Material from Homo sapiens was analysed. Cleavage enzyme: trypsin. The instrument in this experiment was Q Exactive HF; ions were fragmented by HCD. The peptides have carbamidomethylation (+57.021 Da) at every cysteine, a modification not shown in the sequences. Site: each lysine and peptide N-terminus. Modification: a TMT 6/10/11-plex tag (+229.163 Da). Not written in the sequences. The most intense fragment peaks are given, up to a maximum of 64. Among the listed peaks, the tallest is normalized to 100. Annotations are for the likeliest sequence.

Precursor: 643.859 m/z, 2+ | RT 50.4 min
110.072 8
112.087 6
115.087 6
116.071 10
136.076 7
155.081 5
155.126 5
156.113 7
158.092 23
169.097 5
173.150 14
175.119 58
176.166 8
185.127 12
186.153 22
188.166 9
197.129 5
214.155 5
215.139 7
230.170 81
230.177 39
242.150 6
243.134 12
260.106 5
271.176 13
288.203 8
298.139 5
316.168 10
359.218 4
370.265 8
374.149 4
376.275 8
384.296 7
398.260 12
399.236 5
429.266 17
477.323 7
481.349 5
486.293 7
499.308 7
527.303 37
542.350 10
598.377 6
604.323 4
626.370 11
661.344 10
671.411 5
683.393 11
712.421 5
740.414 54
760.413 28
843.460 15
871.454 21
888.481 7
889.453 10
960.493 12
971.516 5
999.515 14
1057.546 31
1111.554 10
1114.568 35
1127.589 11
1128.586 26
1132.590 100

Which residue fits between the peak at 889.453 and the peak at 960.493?
That is a gap of 71.040, so it matches alanine (A) (residue mass 71.037).

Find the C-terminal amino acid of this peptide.
Residue: arginine (R).

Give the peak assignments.
175.119 is y1 | 288.203 is y2 | 604.323 is y5 | 661.344 is y6 | 760.413 is y7 | 889.453 is y8 | 960.493 is y9 | 398.260 is b2 | 527.303 is b3 | 626.370 is b4 | 683.393 is b5 | 740.414 is b6 | 871.454 is b7 | 999.515 is b8 | 158.092 is y1-17 | 271.176 is y2-17 | 399.236 is y3-17 | 370.265 is a2 | 499.308 is a3 | 598.377 is a4 | 712.421 is a6 | 843.460 is a7 | 971.516 is a8 | 374.149 is internal GGMQ | 112.087 is imm R-17 | 230.170 is whole tag

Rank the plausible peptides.
1) PAEVGGMQLR [99%]

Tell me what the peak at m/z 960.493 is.
The peak at m/z 960.493 is y9: the last 9 residues (AEVGGMQLR), charge 1+.

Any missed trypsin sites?
None were missed.

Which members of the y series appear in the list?
y1, y2, y5, y6, y7, y8 and y9.

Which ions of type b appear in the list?
b2, b3, b4, b5, b6, b7 and b8.